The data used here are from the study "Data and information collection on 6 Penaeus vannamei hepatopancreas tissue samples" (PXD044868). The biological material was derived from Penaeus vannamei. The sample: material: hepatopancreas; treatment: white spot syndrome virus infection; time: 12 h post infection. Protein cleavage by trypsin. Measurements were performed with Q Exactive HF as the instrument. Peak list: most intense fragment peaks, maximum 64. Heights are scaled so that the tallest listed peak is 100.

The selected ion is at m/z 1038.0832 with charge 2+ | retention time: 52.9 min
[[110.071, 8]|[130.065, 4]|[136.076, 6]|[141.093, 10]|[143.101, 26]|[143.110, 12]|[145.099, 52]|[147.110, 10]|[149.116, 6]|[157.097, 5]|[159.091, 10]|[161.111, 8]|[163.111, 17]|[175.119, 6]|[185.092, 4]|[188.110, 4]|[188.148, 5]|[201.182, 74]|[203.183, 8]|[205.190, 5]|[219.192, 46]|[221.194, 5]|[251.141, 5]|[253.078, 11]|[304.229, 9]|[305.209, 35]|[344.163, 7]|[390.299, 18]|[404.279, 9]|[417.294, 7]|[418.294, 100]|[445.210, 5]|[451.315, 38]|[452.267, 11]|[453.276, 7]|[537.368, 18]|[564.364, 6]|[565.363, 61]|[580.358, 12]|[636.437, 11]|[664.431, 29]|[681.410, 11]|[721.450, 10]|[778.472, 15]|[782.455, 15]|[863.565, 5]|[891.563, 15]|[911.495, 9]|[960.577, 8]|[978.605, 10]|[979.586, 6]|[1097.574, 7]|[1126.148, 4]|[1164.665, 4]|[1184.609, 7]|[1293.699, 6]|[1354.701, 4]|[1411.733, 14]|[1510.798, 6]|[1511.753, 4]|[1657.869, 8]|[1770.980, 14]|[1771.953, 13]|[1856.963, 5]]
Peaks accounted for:
m/z 157.097: int. VG
m/z 159.091: immonium W
m/z 305.209: tag ion
m/z 390.299: a1
m/z 418.294: b1
m/z 451.315: y1
m/z 537.368: a2
m/z 565.363: b2
m/z 580.358: y2
m/z 636.437: a3
m/z 664.431: b3
m/z 681.410: y3
m/z 721.450: b4
m/z 778.472: b5
m/z 782.455: y4
m/z 863.565: a6
m/z 891.563: b6
m/z 911.495: y5
m/z 960.577: b7-H2O
m/z 1097.574: y6
m/z 1164.665: b8
m/z 1184.609: y7
m/z 1293.699: b9
m/z 1354.701: y9
m/z 1411.733: y10
m/z 1510.798: y11
m/z 1657.869: y12
Candidates, best first:
  (+304.21)-LFVGGLSWETTEK(+304.21), probability 0.99
Mods: an iTRAQ 8-plex tag on the N-terminus and an iTRAQ 8-plex tag on K13
Elemental formula: C82[13C]14H151N21[15N]2O27
Share of listed intensity explained: 52%
Backbone bonds with an ion: 12 of 12
Order not fixed by the main ion series: none